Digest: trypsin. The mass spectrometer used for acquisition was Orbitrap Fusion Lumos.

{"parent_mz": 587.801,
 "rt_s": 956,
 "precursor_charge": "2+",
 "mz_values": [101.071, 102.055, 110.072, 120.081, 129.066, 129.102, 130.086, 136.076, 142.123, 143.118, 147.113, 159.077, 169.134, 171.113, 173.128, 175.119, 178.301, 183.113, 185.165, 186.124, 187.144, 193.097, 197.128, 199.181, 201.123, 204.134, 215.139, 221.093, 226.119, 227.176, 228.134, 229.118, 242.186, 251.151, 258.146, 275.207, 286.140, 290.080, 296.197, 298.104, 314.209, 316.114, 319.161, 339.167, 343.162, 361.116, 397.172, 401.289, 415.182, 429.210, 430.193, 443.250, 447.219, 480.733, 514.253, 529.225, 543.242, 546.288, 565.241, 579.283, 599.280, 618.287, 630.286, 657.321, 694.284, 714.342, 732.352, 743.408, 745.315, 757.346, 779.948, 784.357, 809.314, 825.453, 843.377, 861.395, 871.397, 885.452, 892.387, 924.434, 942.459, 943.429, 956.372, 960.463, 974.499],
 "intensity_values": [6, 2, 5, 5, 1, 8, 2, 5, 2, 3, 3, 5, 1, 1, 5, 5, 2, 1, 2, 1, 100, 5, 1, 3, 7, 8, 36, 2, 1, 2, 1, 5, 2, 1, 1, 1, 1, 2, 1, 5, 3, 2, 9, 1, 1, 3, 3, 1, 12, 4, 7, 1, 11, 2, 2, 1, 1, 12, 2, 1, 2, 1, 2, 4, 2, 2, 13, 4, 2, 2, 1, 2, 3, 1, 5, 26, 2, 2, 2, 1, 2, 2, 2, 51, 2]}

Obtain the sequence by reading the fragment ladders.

With a charge of 2+, the precursor at m/z 587.801 amounts to 1173.587 Da as a neutral molecule.

The y-ion series, read from the C-terminus, with a start of 19.018 (water plus a proton):
y1 147.113: +128.095 = K
y2 204.134: +57.021 = G
y3 319.161: +115.027 = D
y4 447.219: +128.058 = Q
y5 546.288: +99.069 = V
y6 732.352: +186.064 = E(+57.02)
y7 861.395: +129.043 = E
y8 960.463: +99.068 = V
Step from the last y ion to MH+: 214.13 = possibly L/I + T (order not shown)

b series, read from the N-terminus, beginning at a proton (1.007):
b2 215.139: +214.132 = possibly L/I + T (order not shown)
b3 314.209: +99.070 = V
b4 443.250: +129.041 = E

Reading, N- to C-terminus: <gap 214.132>VEE(cam)VQDGK (unresolved stretches are given as masses).

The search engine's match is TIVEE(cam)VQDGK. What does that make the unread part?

- TI: calculated 214.132, observed 214.132
The peptide's calculated mass is 1173.588 Da.

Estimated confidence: 0.90
Explained peaks: {"147.11": "y_1+", "204.13": "y_2+", "319.16": "y_3+", "447.22": "y_4+", "546.29": "y_5+", "732.35": "y_6+", "861.40": "y_7+", "960.46": "y_8+", "480.73": "y_8++", "215.14": "b_2+", "314.21": "b_3+", "443.25": "b_4+", "129.10": "y_1-H2O+", "130.09": "y_1-NH3+", "186.12": "y_2-H2O+", "429.21": "y_4-H2O+", "430.19": "y_4-NH3+", "714.34": "y_6-H2O+", "843.38": "y_7-H2O+", "942.46": "y_8-H2O+", "943.43": "y_8-NH3+", "197.13": "b_2-H2O+", "296.20": "b_3-H2O+", "187.14": "a_2+", "579.28": "precursor-NH3++", "201.12": "int. VE-CO", "228.13": "int. VQ", "229.12": "int. VE", "258.15": "int. E(cam)V-CO", "286.14": "int. E(cam)V", "298.10": "int. EE(cam)-H2O", "316.11": "int. EE(cam)", "343.16": "int. VQD", "397.17": "int. VEE(cam)-H2O", "415.18": "int. VEE(cam)", "514.25": "int. VEE(cam)V", "529.23": "int. E(cam)VQD", "543.24": "int. EE(cam)VQ", "101.07": "imm. Q", "102.06": "imm. E"}